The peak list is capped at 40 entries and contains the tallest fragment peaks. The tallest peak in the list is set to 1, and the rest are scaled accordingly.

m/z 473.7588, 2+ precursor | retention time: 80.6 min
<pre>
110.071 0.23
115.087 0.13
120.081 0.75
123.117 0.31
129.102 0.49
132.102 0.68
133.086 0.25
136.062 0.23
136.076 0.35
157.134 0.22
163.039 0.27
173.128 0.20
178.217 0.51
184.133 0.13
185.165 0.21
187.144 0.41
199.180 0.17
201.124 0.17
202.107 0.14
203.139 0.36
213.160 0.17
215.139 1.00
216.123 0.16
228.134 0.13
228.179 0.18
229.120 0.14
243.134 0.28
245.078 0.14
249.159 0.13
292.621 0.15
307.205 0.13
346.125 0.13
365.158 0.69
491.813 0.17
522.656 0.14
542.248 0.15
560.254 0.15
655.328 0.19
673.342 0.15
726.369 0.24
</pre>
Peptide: TLTDELAAL (99%)
Molecular formula: C41H71N9O16 | Monoisotopic mass: 945.5019 Da | Backbone bonds with an ion: 5 of 8 | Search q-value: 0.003 | Protein's organism: Homo sapiens | Measured neutral mass: 945.503 Da | Stretches of unproven order: T1-L2, T3-E5
Peak annotations:
132.102,y1
187.144,a2
203.139,y2
215.139,b2
346.125,TDE internal
542.248,b5-H2O
560.254,b5
655.328,b6-H2O
673.342,b6
726.369,b7-H2O

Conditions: Biological source: Homo sapiens. Recorded for this sample: extract: HLA-I bound peptides (immunoprecipitation). Data were acquired on peptides that had not been treated with a protease. Mass spectrometer Orbitrap Fusion Lumos, fragmentation HCD.